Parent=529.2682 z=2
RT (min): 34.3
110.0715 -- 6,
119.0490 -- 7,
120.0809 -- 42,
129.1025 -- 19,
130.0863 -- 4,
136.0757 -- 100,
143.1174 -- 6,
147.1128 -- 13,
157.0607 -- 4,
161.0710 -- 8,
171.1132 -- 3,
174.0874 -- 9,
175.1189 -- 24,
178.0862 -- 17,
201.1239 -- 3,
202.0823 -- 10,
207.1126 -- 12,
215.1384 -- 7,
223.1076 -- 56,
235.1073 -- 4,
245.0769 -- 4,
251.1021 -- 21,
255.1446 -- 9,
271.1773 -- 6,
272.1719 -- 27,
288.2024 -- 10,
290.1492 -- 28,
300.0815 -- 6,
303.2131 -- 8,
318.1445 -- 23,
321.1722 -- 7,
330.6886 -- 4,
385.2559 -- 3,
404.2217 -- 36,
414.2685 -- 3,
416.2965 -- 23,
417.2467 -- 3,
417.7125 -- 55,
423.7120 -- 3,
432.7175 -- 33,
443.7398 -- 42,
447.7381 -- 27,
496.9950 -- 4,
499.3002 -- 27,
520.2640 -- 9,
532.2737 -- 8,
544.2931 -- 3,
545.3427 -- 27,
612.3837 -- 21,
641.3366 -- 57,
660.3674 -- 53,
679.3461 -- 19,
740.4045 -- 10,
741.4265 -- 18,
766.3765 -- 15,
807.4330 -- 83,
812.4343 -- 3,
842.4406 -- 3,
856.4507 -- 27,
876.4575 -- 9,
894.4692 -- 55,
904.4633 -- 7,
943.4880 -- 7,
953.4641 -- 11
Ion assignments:
- 120.0809: imm. F
- 129.1025: y1-H2O
- 130.0863: y1-NH3
- 136.0757: imm. Y
- 147.1128: y1
- 207.1126: int. SF-CO
- 223.1076: a2
- 235.1073: int. SF
- 245.0769: int. DE
- 251.1021: b2
- 303.2131: y2
- 330.6886: y5++
- 404.2217: y6++
- 416.2965: y3
- 447.7381: y7++
- 520.2640: precursor-H2O++
- 545.3427: y4
- 660.3674: y5
- 807.4330: y6
- 876.4575: y7-H2O
- 894.4692: y7
Interpretation: YSFDEIRK
Assignment confidence: secure, 99%
Close rivals: none found
Mods: none
Theoretical neutral mass: 1056.5240 Da
Error: -2.0 ppm
Backbone bonds with an ion: 7 of 7
Taxon: Homo sapiens
Order taken from the database: none

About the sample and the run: Sample organism: Homo sapiens. Peptides were fragmented with HCD.